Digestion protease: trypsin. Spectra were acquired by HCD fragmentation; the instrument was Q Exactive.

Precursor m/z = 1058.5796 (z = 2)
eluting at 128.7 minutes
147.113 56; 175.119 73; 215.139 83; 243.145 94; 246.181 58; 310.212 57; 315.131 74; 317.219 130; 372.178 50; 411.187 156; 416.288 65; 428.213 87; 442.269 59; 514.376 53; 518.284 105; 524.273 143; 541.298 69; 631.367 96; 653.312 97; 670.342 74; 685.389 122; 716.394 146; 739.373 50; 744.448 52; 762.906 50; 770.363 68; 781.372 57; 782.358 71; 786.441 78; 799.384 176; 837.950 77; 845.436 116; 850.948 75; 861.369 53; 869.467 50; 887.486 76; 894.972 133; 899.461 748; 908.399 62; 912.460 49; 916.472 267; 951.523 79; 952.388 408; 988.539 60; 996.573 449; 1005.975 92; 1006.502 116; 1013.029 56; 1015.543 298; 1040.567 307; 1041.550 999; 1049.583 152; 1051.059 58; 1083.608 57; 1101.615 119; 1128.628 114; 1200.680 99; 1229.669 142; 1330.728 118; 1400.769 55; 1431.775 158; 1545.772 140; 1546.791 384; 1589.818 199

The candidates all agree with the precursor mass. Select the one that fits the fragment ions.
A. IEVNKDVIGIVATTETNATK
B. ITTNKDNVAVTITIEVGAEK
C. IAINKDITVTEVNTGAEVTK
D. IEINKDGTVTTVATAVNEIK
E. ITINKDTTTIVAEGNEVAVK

Answer: E
Number of matched b and y ions: 4 for A, 3 for B, 2 for C, 1 for D and 26 for E.

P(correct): 99%
Fragment annotation:
  147.113 y1
  246.181 y2
  317.219 y3
  416.288 y4
  716.394 y7
  845.436 y8
  916.472 y9
  1015.543 y10
  1128.628 y11
  1229.669 y12
  1330.728 y13
  1431.775 y14
  1546.791 y15
  837.950 y16(2+)
  894.972 y17(2+)
  951.523 y18(2+)
  215.139 b2
  442.269 b4
  685.389 b6
  786.441 b7
  887.486 b8
  988.539 b9
  1101.615 b10
  1200.680 b11
  1400.769 b13
  850.948 b16(2+)
  899.461 y9-NH3
  310.212 b3-H2O
  869.467 b8-H2O
  1083.608 b10-H2O
  1049.583 prec-H2O(2+)
  243.145 int(NK)